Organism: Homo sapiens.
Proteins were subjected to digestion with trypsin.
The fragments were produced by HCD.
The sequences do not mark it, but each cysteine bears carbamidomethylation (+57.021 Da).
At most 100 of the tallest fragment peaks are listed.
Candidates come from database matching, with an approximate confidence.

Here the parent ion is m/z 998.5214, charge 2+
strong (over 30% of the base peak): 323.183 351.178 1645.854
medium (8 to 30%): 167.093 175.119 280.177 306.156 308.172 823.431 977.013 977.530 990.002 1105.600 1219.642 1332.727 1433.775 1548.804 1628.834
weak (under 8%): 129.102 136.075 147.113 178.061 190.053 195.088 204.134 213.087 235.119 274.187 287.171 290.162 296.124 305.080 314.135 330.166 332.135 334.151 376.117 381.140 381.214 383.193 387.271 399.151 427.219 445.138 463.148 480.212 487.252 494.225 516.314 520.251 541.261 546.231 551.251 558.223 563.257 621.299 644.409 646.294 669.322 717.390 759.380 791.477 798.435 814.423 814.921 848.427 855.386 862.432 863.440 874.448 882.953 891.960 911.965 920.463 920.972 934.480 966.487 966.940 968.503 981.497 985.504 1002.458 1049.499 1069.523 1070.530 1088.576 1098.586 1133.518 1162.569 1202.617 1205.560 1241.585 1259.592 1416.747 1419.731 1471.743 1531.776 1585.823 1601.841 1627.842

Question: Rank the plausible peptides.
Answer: (carb)-LGHPDTLNQGEFKELVR
Certainty: firm, 99%
Runners-up: none

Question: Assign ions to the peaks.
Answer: y1+ 175.119; y2+ 274.187; y3+ 387.271; y4+ 516.314; y5+ 644.409; y6+ 791.477; y9+ 1105.600; y10+ 1219.642; y11+ 1332.727; y12+ 1433.775; y12++ 717.390; y13+ 1548.804; y14+ 1645.854; y14++ 823.431; y15++ 891.960; y16++ 920.463; b3+ 351.178; b5+ 563.257; b11+ 1205.560; y9-NH3+ 1088.576; y10-NH3+ 1202.617; y12-NH3+ 1416.747; y13-NH3+ 1531.776; y14-H2O+ 1627.842; y14-NH3+ 1628.834; y14-H2O++ 814.423; y14-NH3++ 814.921; y15-H2O++ 882.953; y16-NH3++ 911.965; b6-H2O+ 646.294; b7-H2O+ 759.380; b9-NH3+ 1002.458; a1+ 129.102; a3+ 323.183; parent-NH3++ 990.002; internal GH-CO 167.093; internal GH 195.088; internal PD 213.087; internal HP 235.119; internal PDT-H2O 296.124; internal PDT 314.135; internal DTL 330.166; internal PDTL 427.219; internal PDTLN 541.261; internal PDTLNQ 669.322; y16++ isotope 920.972

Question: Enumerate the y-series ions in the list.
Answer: y1, y2, y3, y4, y5, y6, y9, y10, y11, y12, y13, y14, y15 and y16.

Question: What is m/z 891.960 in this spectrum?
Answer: For m/z 891.960, the assignment is y15++: the last 15 residues (HPDTLNQGEFKELVR), charge 2+.

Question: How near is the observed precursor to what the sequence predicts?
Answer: A theoretical m/z of 998.5160 puts the error at +5.4 ppm.

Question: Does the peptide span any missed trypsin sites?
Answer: 1 altogether: after K13.